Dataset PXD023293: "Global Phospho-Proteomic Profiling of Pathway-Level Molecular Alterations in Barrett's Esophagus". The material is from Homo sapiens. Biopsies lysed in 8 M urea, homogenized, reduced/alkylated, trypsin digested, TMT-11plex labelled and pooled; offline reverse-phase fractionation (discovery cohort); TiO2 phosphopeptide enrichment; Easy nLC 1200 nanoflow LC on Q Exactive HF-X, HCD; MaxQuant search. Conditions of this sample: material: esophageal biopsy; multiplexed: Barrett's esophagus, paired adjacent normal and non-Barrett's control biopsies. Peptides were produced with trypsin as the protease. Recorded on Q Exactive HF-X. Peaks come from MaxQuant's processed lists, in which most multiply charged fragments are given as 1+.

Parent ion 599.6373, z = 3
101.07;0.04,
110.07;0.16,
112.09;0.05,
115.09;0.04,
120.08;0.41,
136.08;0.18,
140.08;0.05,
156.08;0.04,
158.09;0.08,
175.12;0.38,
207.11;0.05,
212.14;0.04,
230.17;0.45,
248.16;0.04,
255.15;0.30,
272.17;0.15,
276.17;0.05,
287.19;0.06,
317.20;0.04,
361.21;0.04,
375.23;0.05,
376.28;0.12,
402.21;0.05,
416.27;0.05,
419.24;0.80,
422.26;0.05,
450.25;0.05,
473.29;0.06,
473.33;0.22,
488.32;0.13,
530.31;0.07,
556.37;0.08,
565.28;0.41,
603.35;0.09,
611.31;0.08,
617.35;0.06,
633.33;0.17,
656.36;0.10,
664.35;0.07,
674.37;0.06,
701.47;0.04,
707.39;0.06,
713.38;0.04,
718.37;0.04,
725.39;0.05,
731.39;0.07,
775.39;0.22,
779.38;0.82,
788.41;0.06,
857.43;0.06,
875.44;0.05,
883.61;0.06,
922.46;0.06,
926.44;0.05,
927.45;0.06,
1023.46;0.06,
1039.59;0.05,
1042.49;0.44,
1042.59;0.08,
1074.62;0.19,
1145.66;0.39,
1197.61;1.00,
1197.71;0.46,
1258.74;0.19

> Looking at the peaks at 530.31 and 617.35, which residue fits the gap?
Subtraction gives 87.04, which matches the residue mass of serine (S) (87.03).

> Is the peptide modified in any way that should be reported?
Modified: yes (a TMT 6/10/11-plex tag on the N-terminus and deamidation on N13).

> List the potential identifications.
(+229.16)-SVGGSGGGSFGDN(+0.98)LVTR (99%)

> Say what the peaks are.
- 112.09: imm. R-17
- 120.08: imm. F
- 158.09: y(1)-17
- 175.12: y(1)
- 230.17: tag ion
- 276.17: y(2)
- 317.20: b(1)
- 375.23: y(3)
- 416.27: b(2)
- 473.29: b(3)
- 488.32: y(4)
- 530.31: b(4)
- 603.35: y(5)
- 617.35: b(5)
- 656.36: b(6)-18
- 674.37: b(6)
- 713.38: b(7)-18
- 718.37: y(6)
- 731.39: b(7)
- 775.39: y(7)
- 788.41: b(8)
- 857.43: b(9)-18
- 875.44: b(9)
- 922.46: y(8)

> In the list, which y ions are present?
y1, y2, y3, y4, y5, y6, y7 and y8.

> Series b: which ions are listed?
b1, b2, b3, b4, b5, b6, b7, b8 and b9.